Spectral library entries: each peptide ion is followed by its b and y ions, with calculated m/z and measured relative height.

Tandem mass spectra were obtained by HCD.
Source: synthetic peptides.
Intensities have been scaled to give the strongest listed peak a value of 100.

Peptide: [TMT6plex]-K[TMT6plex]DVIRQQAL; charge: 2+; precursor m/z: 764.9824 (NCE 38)
132.10 4 y1
203.14 5 y2
457.81 16 b4++
535.86 44 b5++
587.43 20 b1
599.89 28 b6++
615.36 13 y5
663.92 43 b7++
699.44 29 b8++
702.46 100 b2
728.44 7 y6
801.52 17 b3
827.51 85 y7
914.61 17 b4
942.54 19 y8

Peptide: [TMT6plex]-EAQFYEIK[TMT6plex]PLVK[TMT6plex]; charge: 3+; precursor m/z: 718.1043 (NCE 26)
359.21 6 b1
376.28 8 y1
430.25 3 b2
475.34 4 y2
521.87 14 y5++
558.31 6 b3
578.42 26 y6++
642.94 7 y7++
685.48 51 y4
705.38 4 b4
724.47 4 y8++
734.42 100 b8++
798.00 8 y9++
839.48 5 b10++
862.03 5 y10++
868.44 3 b5
889.02 12 b11++
897.55 12 y11++

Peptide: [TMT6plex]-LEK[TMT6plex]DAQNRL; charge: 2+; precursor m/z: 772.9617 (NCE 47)
288.20 11 y2
343.25 35 b1
402.25 9 y3
472.30 42 b2
472.79 34 b4++
508.31 4 b5++
530.30 7 y4
572.34 5 b6++
601.34 100 y5
629.36 4 b7++
944.58 16 b4
1073.63 5 y7
1202.67 5 y8
1257.72 14 b7

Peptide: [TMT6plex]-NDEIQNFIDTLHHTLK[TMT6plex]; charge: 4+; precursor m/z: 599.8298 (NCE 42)
344.21 6 b1
364.24 11 y4++
376.28 29 y1
432.77 12 y5++
459.24 45 b2
489.36 26 y2
539.83 4 y7++
588.28 100 b3
590.41 42 y3
597.35 11 y8++
653.89 10 y9++
701.37 28 b4
727.47 37 y4
784.44 4 y11++
829.43 15 b5
864.53 10 y5
943.47 9 b6
1090.54 2 b7
1193.68 2 y8

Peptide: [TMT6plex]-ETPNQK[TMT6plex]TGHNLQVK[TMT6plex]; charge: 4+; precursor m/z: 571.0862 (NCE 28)
376.28 33 y1
475.34 42 y2
484.61 33 b9+++
522.62 100 b10+++
560.31 100 b11+++
603.00 50 b12+++
603.40 33 y3
636.02 8 b13+++
657.87 17 b8++
716.49 8 y4
726.40 8 b9++

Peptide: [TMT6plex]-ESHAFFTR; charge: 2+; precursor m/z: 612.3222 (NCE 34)
175.12 100 y1
276.17 12 y2
327.67 72 b4++
359.21 54 b1
401.21 80 b5++
423.24 9 y3
433.22 4 y7++
446.24 27 b2
474.74 32 b6++
525.27 14 b7++
583.30 37 b3
641.34 20 y5
654.34 60 b4
778.40 21 y6
801.41 43 b5
865.43 53 y7
948.48 22 b6
1049.53 21 b7